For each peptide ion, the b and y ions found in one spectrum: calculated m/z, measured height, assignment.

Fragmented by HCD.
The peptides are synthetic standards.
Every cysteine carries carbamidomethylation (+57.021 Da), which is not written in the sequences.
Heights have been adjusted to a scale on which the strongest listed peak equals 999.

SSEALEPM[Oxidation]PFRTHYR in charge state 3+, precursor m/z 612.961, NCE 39
175.071   420 [b2];
175.119   999 [y1];
304.114   278 [b3];
338.182   175 [y2];
375.151   200 [b4];
440.233   37 [y6^2+];
475.241   123 [y3];
488.759   374 [y7^2+];
562.277   39 [y8^2+];
576.289   203 [y4];
610.803   462 [y9^2+];
675.325   110 [y10^2+];
731.867   69 [y11^2+];
767.385   79 [y12^2+]

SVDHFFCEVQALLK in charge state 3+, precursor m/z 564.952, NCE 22
147.113   140 [y1];
187.108   158 [b2];
260.197   145 [y2];
286.692   85 [y5^2+];
293.635   4 [b5^2+];
336.226   188 [y6^2+];
367.169   57 [b6^2+];
373.281   77 [y3];
400.747   22 [y7^2+];
439.194   25 [b4];
444.318   272 [y4];
447.184   298 [b7^2+];
480.763   235 [y8^2+];
511.705   579 [b8^2+];
561.240   266 [b9^2+];
572.377   999 [y5];
586.262   91 [b5];
625.269   119 [b10^2+];
627.831   8 [y10^2+];
660.788   260 [b11^2+];
671.445   657 [y6];
696.361   26 [y11^2+];
717.330   131 [b12^2+];
733.330   332 [b6];
753.874   839 [y12^2+];
773.872   34 [b13^2+];
800.488   507 [y7];
803.408   45 [y13^2+];
893.361   159 [b7];
960.518   128 [y8];
1022.404   561 [b8];
1107.587   14 [y9];
1121.472   93 [b9];
1254.655   8 [y10];
1320.568   13 [b11]

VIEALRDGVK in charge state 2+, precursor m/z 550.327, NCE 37
147.113   167 [y1];
213.160   211 [b2];
246.181   15 [y2];
303.203   97 [y3];
342.202   40 [b3];
379.730   30 [y7^2+];
413.239   17 [b4];
418.230   29 [y4];
444.251   76 [y8^2+];
500.793   156 [y9^2+];
574.331   52 [y5];
682.425   16 [b6];
687.415   101 [y6];
758.452   343 [y7];
797.452   76 [b7];
854.473   110 [b8];
887.495   999 [y8];
953.541   49 [b9];
1000.579   160 [y9]

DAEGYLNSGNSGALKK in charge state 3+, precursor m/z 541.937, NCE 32
147.113   208 [y1];
187.071   999 [b2];
275.208   161 [y2];
316.114   124 [b3];
373.135   58 [b4];
387.727   37 [y8^2+];
388.292   81 [y3];
431.243   184 [y9^2+];
488.265   365 [y10^2+];
516.350   123 [y5];
536.199   47 [b5];
544.807   604 [y11^2+];
603.382   165 [y6];
626.338   216 [y12^2+];
654.849   736 [y13^2+];
717.425   126 [y7];
719.370   427 [y14^2+];
774.447   321 [y8];
861.479   454 [y9];
975.522   616 [y10];
1088.606   130 [y11]

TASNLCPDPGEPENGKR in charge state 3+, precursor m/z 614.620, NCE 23
173.092   366 [b2];
175.119   35 [y1];
260.124   61 [b3];
350.690   274 [y6^2+];
360.235   15 [y3];
374.167   56 [b4];
415.212   14 [y7^2+];
474.278   31 [y4];
487.251   185 [b5];
492.249   812 [y9^2+];
549.762   60 [y10^2+];
598.289   983 [y11^2+];
647.282   123 [b6];
678.304   999 [y12^2+];
700.374   353 [y6];
734.846   305 [y13^2+];
791.868   206 [y14^2+];
829.416   23 [y7];
835.384   964 [y15^2+];
859.361   98 [b8];
870.902   77 [y16^2+];
886.438   29 [y8];
983.490   292 [y9];
1013.436   18 [b10];
1098.517   17 [y10];
1142.478   36 [b11];
1195.570   96 [y11]

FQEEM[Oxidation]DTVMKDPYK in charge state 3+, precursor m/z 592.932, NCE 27
147.113   296 [y1];
276.134   444 [b2];
310.176   65 [y2];
391.199   36 [y6^2+];
405.177   55 [b3];
407.229   795 [y3];
491.257   54 [y8^2+];
622.289   81 [y10^2+];
650.351   87 [y5];
685.784   154 [b11^2+];
686.810   153 [y11^2+];
734.310   73 [b12^2+];
751.331   999 [y12^2+];
781.391   208 [y6];
796.282   42 [b6];
815.360   322 [y13^2+];
815.842   195 [b13^2+];
880.460   59 [y7]

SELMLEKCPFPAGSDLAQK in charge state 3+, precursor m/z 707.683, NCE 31
147.113   119 [y1];
217.082   427 [b2];
275.171   63 [y2];
330.166   348 [b3];
346.208   55 [y3];
443.735   379 [y9^2+];
459.293   64 [y4];
461.206   81 [b4];
496.233   33 [b8^2+];
574.291   55 [b5];
645.811   32 [y12^2+];
661.352   43 [y6];
702.339   88 [b12^2+];
703.333   49 [b6];
709.858   74 [y13^2+];
718.373   208 [y7];
774.365   75 [b14^2+];
774.380   75 [y14^2+];
789.410   346 [y8];
830.922   115 [y15^2+];
831.428   118 [b7];
886.463   999 [y9];
896.442   109 [y16^2+];
952.984   55 [y17^2+];
991.459   247 [b8];
1130.584   175 [y11];
1235.580   64 [b10];
1290.615   41 [y12]

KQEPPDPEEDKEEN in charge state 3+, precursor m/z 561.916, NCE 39
133.061   384 [y1];
242.132   16 [b4^2+];
257.161   228 [b2];
262.103   34 [y2];
290.658   11 [b5^2+];
348.172   23 [b6^2+];
386.203   753 [b3];
391.146   28 [y3];
396.698   25 [b7^2+];
483.256   563 [b4];
495.207   380 [y8^2+];
519.241   172 [y4];
580.309   38 [b5];
601.246   11 [y10^2+];
634.268   202 [y5];
649.773   45 [y11^2+];
695.336   999 [b6];
714.294   20 [y12^2+];
763.310   313 [y6];
792.389   27 [b7];
892.353   175 [y7];
921.431   37 [b8];
989.406   130 [y8];
1104.433   14 [y9]

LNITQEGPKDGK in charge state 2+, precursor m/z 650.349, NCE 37
147.113   46 [y1];
204.134   193 [y2];
228.134   999 [b2];
319.161   118 [y3];
341.218   55 [b3];
442.266   37 [b4];
447.256   39 [y4];
480.243   46 [y9^2+];
536.785   18 [y10^2+];
544.309   203 [y5];
601.330   445 [y6];
730.373   190 [y7];
858.432   73 [y8];
959.479   388 [y9];
1072.563   94 [y10];
1186.606   32 [y11]